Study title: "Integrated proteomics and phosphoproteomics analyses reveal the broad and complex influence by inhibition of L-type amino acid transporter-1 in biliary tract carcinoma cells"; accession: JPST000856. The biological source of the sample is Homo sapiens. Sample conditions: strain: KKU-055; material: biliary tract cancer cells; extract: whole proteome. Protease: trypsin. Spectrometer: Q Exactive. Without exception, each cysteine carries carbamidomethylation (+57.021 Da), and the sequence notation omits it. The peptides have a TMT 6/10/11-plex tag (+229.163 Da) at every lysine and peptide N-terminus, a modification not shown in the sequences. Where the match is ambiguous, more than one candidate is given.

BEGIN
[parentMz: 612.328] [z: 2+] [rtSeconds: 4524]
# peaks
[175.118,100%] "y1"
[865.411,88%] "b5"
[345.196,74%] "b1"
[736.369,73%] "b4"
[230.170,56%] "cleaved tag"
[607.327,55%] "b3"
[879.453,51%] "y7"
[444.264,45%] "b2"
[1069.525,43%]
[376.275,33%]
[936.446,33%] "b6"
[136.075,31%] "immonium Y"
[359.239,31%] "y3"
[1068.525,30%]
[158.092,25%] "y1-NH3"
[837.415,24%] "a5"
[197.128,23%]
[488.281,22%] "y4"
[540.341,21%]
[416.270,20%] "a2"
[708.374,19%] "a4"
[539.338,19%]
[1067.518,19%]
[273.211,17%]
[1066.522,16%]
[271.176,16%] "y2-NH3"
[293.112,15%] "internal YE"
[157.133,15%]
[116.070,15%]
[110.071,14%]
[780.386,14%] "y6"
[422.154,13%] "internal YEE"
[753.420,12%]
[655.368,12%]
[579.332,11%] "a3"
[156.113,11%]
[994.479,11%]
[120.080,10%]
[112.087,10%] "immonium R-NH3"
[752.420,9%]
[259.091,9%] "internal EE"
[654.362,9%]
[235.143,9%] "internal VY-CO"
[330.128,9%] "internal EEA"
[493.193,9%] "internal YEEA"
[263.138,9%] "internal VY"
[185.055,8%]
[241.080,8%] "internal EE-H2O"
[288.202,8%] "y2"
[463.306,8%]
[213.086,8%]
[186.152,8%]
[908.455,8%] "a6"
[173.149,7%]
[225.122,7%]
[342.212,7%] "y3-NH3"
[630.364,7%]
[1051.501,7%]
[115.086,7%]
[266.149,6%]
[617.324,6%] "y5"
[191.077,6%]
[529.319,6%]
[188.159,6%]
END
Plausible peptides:
* DVYEEAIR, probability 0.99
PTMs: only the fixed ones; Calculated mass: 1222.6397 Da; Matched intensity: 68%; Organism: Homo sapiens